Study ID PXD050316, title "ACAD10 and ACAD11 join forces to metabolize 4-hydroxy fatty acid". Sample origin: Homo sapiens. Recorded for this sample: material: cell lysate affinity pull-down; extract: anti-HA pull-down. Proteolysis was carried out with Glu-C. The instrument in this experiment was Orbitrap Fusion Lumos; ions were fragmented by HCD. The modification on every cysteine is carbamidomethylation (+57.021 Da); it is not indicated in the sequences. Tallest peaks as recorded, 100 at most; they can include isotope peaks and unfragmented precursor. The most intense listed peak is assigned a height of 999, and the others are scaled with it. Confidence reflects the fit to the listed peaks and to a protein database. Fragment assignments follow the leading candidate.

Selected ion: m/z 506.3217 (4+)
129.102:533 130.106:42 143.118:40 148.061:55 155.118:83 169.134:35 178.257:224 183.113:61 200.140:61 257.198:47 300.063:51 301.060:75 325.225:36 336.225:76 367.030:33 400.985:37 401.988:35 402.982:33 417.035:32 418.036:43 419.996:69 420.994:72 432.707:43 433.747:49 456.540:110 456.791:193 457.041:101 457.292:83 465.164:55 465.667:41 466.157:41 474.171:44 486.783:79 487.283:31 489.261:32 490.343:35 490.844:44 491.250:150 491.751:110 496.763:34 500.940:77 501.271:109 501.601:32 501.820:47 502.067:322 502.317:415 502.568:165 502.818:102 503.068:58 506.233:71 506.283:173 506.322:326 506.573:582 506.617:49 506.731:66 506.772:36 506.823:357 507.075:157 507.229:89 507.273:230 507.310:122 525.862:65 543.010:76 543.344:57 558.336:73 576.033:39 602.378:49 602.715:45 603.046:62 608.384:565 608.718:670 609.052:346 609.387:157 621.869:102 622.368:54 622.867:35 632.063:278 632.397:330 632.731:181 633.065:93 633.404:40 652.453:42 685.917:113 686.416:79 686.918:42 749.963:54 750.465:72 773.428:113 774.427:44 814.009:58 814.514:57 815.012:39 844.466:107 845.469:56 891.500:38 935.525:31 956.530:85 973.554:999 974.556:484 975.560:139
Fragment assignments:
558.336 y5
773.428 y8
844.466 y9
486.783 y10(2+)
621.869 y13(2+)
685.917 y14(2+)
749.963 y15(2+)
814.009 y16(2+)
543.010 y16(3+)
576.033 y17(3+)
608.384 y18(3+)
456.540 y18(4+)
632.063 y19(3+)
200.140 b2
652.453 b6
525.862 b10(2+)
183.113 b2-NH3
501.820 precursor-H2O(4+)
502.067 precursor-NH3(4+)
506.322 precursor(4+)
325.225 int. PVK
456.791 y18(4+) 13C
457.041 y18(4+) 13C2
457.292 y18(4+) 13C3
487.283 y10(2+) 13C
502.317 precursor-NH3(4+) 13C
502.568 precursor-NH3(4+) 13C2
502.818 precursor-NH3(4+) 13C3
506.573 precursor(4+) 13C
543.344 y16(3+) 13C
608.718 y18(3+) 13C
609.052 y18(3+) 13C2
609.387 y18(3+) 13C3
622.368 y13(2+) 13C
622.867 y13(2+) 13C2
632.397 y19(3+) 13C
632.731 y19(3+) 13C2
633.065 y19(3+) 13C3
686.416 y14(2+) 13C
686.918 y14(2+) 13C2
750.465 y15(2+) 13C
774.427 y8 13C
814.514 y16(2+) 13C
815.012 y16(2+) 13C2
845.469 y9 13C
Peptide call: KAPVKKKAAKKAGGTPRKAS
Posterior probability: 0.99
Modified residues: none
Theoretical neutral mass: 2021.2586 Da
Precursor mass error: -0.4 ppm
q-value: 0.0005
Source protein: Histone H1.2 (H1-2, P16403)
Residues: 17-36
Organism: Homo sapiens
Termini: one end was not made by the enzyme